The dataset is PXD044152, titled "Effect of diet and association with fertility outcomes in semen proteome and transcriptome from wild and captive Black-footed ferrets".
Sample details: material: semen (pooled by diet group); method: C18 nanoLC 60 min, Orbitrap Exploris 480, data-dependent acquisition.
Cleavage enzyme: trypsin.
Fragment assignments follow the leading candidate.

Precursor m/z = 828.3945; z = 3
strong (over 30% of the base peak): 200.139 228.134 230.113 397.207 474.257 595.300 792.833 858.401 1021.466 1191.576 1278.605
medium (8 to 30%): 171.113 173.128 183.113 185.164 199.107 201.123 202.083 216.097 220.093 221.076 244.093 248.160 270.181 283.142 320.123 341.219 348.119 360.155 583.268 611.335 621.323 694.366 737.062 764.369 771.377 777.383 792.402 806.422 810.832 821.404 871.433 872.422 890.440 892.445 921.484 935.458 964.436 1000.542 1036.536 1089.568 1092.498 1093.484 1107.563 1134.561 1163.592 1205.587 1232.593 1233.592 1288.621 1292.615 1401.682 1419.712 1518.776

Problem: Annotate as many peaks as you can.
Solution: 397.207: y3 +SYK | 199.107: y3 2+ | 611.335: y5 +TL | 771.377: y6 +C(cam) | 858.401: y7 +S | 1134.561: y9 +LY | 1191.576: y10 +G | 1278.605: y11 +S | 764.369: b6 | 1021.466: b8 +QE | 1092.498: b9 +A | 1205.587: b10 +L | 1292.615: b11 +S

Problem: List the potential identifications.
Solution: LKMEDFQEALSGLYSC(cam)TLSYK (prob. 0.90)

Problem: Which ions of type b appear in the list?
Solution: b6, b8, b9, b10 and b11.

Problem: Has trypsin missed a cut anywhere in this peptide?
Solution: 1; cleavage was missed after K2.

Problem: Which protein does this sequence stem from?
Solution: Zona pellucida binding protein 2 (ZPBP2, M3YU46, Mustela putorius), residues 93 to 113.